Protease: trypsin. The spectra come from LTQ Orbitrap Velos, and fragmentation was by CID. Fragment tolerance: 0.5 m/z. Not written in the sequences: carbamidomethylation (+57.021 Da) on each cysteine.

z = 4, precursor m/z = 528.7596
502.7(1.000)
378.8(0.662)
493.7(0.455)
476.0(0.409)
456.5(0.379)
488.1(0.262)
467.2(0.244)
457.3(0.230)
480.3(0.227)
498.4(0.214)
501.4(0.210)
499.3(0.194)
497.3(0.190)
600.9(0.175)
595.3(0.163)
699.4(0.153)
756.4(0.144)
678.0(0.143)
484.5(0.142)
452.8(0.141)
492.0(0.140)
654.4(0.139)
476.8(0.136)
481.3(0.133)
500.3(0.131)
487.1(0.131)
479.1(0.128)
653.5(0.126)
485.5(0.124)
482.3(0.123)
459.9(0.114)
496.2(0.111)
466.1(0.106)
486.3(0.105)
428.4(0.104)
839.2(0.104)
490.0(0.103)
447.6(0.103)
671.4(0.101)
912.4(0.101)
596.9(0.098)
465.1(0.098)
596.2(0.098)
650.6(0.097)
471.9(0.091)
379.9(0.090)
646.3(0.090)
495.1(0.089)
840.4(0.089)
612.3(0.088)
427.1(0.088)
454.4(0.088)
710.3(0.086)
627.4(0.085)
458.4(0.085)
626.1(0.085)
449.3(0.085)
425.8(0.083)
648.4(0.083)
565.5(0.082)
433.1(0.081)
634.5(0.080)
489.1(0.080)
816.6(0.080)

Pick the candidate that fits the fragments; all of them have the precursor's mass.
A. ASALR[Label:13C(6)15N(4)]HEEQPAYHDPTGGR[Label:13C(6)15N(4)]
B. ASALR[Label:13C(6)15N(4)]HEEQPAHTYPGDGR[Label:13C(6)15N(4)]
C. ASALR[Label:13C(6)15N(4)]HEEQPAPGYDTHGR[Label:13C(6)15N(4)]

Option C, ASALR[Label:13C(6)15N(4)]HEEQPAPGYDTHGR[Label:13C(6)15N(4)].

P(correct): 99%
Assigned peaks: y4+ 480.3; b10++ 565.5; y5+ 595.3; b11++ 600.9; b13++ 678.0; y8+ 912.4